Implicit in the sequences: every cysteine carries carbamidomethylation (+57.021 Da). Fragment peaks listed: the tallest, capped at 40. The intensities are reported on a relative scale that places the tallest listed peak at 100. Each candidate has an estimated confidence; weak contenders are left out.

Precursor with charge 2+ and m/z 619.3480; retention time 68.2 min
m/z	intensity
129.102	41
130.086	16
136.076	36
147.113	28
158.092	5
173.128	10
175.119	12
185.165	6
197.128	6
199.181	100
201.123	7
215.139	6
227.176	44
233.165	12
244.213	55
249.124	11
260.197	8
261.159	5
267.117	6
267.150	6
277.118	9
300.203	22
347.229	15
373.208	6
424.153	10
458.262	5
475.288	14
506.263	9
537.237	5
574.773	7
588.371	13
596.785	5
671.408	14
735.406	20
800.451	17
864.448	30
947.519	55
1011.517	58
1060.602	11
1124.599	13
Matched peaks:
147.113 → y1
260.197 → y2
347.229 → y3
475.288 → y4
588.371 → y5
735.406 → y6
864.448 → y7
1011.517 → y8
506.263 → y8^2
1124.599 → y9
227.176 → b2
129.102 → y1-18
130.086 → y1-17
458.262 → y4-17
671.408 → y6-64
800.451 → y7-64
947.519 → y8-64
1060.602 → y9-64
199.181 → a2
173.128 → int. SL-28
201.123 → int. SL
233.165 → int. LF-28
249.124 → int. FE-28
261.159 → int. LF
277.118 → int. FE
424.153 → int. FEM(ox)
537.237 → int. LFEM(ox)
Sequence: ILFEM(ox)IQSLK 0.99
Calculated monoisotopic mass: 1236.6788 Da | Precursor mass error: +2.1 ppm | Intensity explained: 77% | Source protein: Rubrerythrin, putative (EHI_134810, C4M030) | Protein positions: 53-62 | Order taken from the database: none

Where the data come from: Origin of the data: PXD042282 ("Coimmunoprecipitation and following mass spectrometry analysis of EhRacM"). The sample was sourced from Entamoeba histolytica HM-1:IMSS. Recorded for this sample: strain: HM-1:IMSS; material: trophozoites; genotype: empty vector (pEhEx-HA mock); treatment: DSP crosslinking; medium: BIS medium; extract: anti-HA co-immunoprecipitation eluate. enzyme=trypsin. Acquisition instrument: Orbitrap Fusion Lumos.